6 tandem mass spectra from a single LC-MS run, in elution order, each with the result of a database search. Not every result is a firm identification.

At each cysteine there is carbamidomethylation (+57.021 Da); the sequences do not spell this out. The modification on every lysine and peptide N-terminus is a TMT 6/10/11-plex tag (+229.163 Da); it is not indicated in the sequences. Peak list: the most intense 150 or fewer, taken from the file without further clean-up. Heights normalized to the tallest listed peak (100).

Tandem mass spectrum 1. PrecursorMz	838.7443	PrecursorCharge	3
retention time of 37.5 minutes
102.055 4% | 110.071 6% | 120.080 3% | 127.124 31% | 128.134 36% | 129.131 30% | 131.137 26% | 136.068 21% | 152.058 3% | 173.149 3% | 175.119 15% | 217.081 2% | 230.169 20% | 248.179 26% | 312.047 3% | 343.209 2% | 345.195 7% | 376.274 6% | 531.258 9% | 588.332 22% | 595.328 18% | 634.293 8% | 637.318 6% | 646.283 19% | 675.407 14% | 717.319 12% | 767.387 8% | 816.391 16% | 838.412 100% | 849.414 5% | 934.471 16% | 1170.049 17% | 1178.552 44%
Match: DADDAVYELN(+0.98)GKELCGER with an M+1 precursor
Est. probability: 90%
Formula: C100[13C]8H171N25[15N]2O39S
Monoisotopic mass: 2512.2157 Da
Residues whose order the peaks leave open: A2-D3, Y7-E13, L14-E17
Interpreted peaks: 102.055 immonium E, 127.124 reporter ion, 128.134 reporter ion, 129.131 reporter ion, 131.137 reporter ion, 175.119 y1+, 230.169 intact tag, 345.195 b1+, 531.258 b3+, 634.293 y5+, 646.283 b4+, 717.319 b5+, 816.391 b6+, 838.412 parent+++, 849.414 y12++, 934.471 y14++, 1170.049 b17++

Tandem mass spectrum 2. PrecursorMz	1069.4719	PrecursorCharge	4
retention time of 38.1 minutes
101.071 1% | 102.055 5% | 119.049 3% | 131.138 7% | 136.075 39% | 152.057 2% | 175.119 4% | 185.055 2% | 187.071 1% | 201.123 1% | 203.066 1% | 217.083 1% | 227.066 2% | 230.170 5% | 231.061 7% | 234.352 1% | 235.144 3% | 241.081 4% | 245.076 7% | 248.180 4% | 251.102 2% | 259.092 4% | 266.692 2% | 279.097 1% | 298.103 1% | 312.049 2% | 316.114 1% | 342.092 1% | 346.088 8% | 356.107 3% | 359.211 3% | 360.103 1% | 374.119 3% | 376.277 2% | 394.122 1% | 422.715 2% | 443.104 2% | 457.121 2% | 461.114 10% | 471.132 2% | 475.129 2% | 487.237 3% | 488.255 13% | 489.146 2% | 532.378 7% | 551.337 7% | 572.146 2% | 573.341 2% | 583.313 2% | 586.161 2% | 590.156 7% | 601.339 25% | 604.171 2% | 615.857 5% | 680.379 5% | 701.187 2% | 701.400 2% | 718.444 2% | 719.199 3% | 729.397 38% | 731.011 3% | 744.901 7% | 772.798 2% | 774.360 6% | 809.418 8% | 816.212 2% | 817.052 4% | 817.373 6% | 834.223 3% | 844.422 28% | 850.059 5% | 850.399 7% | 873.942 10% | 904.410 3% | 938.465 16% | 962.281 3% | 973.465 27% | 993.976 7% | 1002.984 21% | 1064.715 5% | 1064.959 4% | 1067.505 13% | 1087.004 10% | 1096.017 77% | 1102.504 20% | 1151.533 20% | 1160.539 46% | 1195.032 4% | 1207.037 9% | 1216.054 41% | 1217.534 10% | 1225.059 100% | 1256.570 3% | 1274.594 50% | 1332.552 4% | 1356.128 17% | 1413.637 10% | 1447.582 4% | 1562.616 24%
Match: EEIQDEEDDDDYVEEGEEEEEEEEGGLRGEKR with an M+2 precursor
Est. probability: 99%
Formula: C168[13C]8H268N42[15N]2O79
Monoisotopic mass: 4271.8515 Da
Residues whose order the peaks leave open: G25-R28, G29-E30
Interpreted peaks: 101.071 immonium Q, 102.055 immonium E, 131.138 reporter ion, 136.075 immonium Y, 175.119 y1+, 187.071 int(EG), 203.066 int(DD-CO), 217.083 int(DE-CO), 227.066 int(DE-H2O), 230.170 intact tag, 231.061 int(DD), 241.081 int(EE-H2O), 245.076 int(DE), 251.102 int(DY-CO), 259.092 int(EE), 266.692 y2++, 279.097 int(DY), 298.103 int(EEG-H2O), 316.114 int(EEG), 342.092 int(EDD-H2O), 346.088 int(DDD), 356.107 int(DEE-H2O), 359.211 b1+, 360.103 int(EDD), 374.119 int(DEE), 394.122 int(DDY), 461.114 int(DDDD), 475.129 int(EDDD), 488.255 b2+, 489.146 int(DEED), 532.378 y2+, 551.337 y8++, 573.341 a3+, 601.339 b3+, 615.857 y9++, 680.379 y10++, 701.400 a4+, 718.444 y4+, 729.397 b4+, 731.011 y17+++, 744.901 y11++, 809.418 y12++, 844.422 b5+, 850.059 y20+++, 850.399 y20+++ 13C, 873.942 y13++, 904.410 y21+++, 938.465 y14++, 973.465 b6+, 993.976 y15-H2O++, 1002.984 y15++, 1064.715 parent-NH3++++, 1064.959 parent-NH3++++ 13C, 1067.505 y16++, 1087.004 y17-H2O++, 1096.017 y17++, 1102.504 b7+, 1151.533 y18-H2O++, 1160.539 y18++, 1216.054 y19-H2O++, 1217.534 b8+, 1225.059 y19++, 1274.594 y20++, 1332.552 b9+, 1356.128 y21++, 1413.637 y22++, 1447.582 b10+, 1562.616 b11+

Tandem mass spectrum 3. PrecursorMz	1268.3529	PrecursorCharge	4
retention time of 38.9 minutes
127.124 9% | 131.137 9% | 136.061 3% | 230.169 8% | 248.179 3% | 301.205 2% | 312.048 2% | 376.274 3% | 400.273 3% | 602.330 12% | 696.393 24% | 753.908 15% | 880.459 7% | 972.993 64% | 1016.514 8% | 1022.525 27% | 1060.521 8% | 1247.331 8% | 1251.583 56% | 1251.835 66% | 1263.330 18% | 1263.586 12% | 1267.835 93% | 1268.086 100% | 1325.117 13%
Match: AVSDWIDEQEKGSSEQAESDNM(+15.99)DVPPEDDSKEGAGEQK with an M+1 precursor
Est. probability: 55%
Runners-up: AVSDWIDEQEKGSSEQAESDN(+0.98)M(+15.99)DVPPEDDSKEGAGEQK [25%]; AVSDWIDEQEKGSSEQ(+0.98)AESDNM(+15.99)DVPPEDDSKEGAGEQK [5%]
Interpreted peaks, assuming the first: 127.124 reporter ion, 131.137 reporter ion, 230.169 intact tag, 301.205 b1+, 376.274 y1+, 400.273 b2+, 602.330 b4+, 696.393 y9++, 753.908 y10++, 880.459 b11++, 972.993 y14++, 1016.514 b7+, 1022.525 y15++, 1060.521 b15++, 1263.586 parent-H2O++++

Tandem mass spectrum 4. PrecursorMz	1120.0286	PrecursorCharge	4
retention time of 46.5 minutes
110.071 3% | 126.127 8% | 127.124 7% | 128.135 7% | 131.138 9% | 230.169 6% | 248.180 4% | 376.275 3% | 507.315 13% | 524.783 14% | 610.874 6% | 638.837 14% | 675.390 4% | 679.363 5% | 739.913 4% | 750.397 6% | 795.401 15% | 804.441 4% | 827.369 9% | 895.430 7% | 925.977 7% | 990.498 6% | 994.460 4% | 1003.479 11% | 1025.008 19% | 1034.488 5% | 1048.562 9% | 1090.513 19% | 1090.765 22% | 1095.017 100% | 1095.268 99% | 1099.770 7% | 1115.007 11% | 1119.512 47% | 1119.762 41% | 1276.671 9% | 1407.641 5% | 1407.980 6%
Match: REFITGDVEPTDAESEWHS(+79.97)ENEEEEKLAGDMK with an M+2 precursor
Est. probability: 85%
Runners-up: REFITGDVEPTDAES(+79.97)EWHSENEEEEKLAGDMK with an M+2 precursor [10%]
Formula: C180[13C]12H296N44[15N]3O71PS
Monoisotopic mass: 4474.0768 Da
Residues whose order the peaks leave open: R1-D7, V8-E9, P10-D12, A13-E14, S15-E16, W17-S19, N21-E22, K26-L27, G29-D30
Interpreted peaks, assuming the first: 110.071 immonium H, 126.127 reporter ion, 127.124 reporter ion, 128.135 reporter ion, 131.138 reporter ion, 230.169 intact tag, 376.275 y1+, 507.315 y2+, 524.783 b7++, 610.874 y7++, 638.837 b9++, 675.390 y8++, 679.363 y4+, 739.913 y9++, 750.397 y5+, 795.401 b12++, 804.441 y10++, 895.430 b14++, 925.977 y12++, 990.498 y13++, 994.460 b16-H2O++, 1003.479 b16++, 1025.008 y14-H3PO4++, 1048.562 b7+, 1095.017 parent-H3PO4++++, 1095.268 parent-H3PO4++++ 13C, 1115.007 parent-H2O++++, 1276.671 b9+

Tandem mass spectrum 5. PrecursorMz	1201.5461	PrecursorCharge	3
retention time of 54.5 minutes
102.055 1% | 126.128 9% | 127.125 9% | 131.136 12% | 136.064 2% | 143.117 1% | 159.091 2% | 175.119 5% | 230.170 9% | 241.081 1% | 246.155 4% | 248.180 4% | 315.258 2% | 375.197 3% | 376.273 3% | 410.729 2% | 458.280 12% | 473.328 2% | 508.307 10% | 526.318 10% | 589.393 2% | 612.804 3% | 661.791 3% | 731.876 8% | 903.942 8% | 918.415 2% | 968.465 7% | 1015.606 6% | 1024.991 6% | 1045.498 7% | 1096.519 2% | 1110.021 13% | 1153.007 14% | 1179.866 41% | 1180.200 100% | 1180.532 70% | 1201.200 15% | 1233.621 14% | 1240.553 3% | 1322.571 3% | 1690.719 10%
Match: LDGM(+15.99)GCLEFDEERAQQEDALAQQAFEEAR with an M+1 precursor
Est. probability: 90%
Formula: C147[13C]4H234N41[15N]O56S2
Monoisotopic mass: 3600.6300 Da
Residues whose order the peaks leave open: L1-D2, G3-D10, E12-D18, A19-E26
Interpreted peaks: 102.055 immonium E, 126.128 reporter ion, 127.125 reporter ion, 131.136 reporter ion, 175.119 y1+, 230.170 intact tag, 246.155 y2+, 315.258 a1+, 375.197 y3+, 458.280 b2+, 1045.498 y18++, 1110.021 y19++, 1233.621 y11+

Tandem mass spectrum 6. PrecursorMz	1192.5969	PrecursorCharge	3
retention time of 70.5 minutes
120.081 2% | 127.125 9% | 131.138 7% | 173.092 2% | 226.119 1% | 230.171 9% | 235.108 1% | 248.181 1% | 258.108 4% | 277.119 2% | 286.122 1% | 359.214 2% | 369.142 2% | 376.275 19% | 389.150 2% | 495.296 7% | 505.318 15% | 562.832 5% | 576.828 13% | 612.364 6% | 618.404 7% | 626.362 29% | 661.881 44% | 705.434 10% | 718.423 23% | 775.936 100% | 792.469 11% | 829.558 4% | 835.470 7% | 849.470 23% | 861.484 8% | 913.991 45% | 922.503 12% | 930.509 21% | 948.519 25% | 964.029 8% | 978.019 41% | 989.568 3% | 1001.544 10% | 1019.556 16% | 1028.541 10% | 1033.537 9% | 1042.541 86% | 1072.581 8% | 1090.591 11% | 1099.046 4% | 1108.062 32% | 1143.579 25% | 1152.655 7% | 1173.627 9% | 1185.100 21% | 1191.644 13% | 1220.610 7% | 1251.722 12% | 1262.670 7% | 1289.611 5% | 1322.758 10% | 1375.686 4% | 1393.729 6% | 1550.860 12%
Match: EKLCYVALDFEQEMATAASS(+79.97)SSLEK with an M+1 precursor
Est. probability: 80%
Runners-up: EKLCYVALDFEQEMATAAS(+79.97)SSSLEK with an M+1 precursor [15%]
Interpreted peaks, assuming the first: 120.081 immonium F, 127.125 reporter ion, 131.138 reporter ion, 173.092 int(AT), 230.171 intact tag, 258.108 int(EQ), 277.119 int(FE), 359.214 b1+, 376.275 y1+, 389.150 int(QEM), 495.296 b4++, 505.318 y2+, 576.828 b5++, 618.404 y3+, 626.362 b6++, 661.881 b7++, 705.434 y4+, 718.423 b8++, 775.936 b9++, 792.469 y5+, 829.558 b3+, 849.470 b10++, 861.484 y6-H3PO4+, 913.991 b11++, 948.519 y7-H3PO4+, 978.019 b12++, 1019.556 y8-H3PO4+, 1033.537 b13-H2O++, 1042.541 b13++, 1090.591 y9-H3PO4+, 1108.062 b14++, 1143.579 b15++, 1152.655 b5+, 1185.100 b16-H2O++, 1220.610 b17-H2O++, 1251.722 b6+, 1262.670 y11-H3PO4+, 1289.611 y10+, 1322.758 b7+, 1393.729 y12-H3PO4+, 1550.860 b9+

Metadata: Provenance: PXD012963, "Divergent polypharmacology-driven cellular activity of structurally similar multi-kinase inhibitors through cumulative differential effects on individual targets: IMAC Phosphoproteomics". Sampled organism(s): Homo sapiens. Experimental condition: strain: NCI-H1155; material: cells; health: lung cancer cell line; dose: 1 µM; time: 3 h; extract: IMAC phosphopeptide enrichment; tmt channels: DMSO vehicle, foretinib, cabozantinib (duplicates each). Digest: trypsin. The data come from Q Exactive.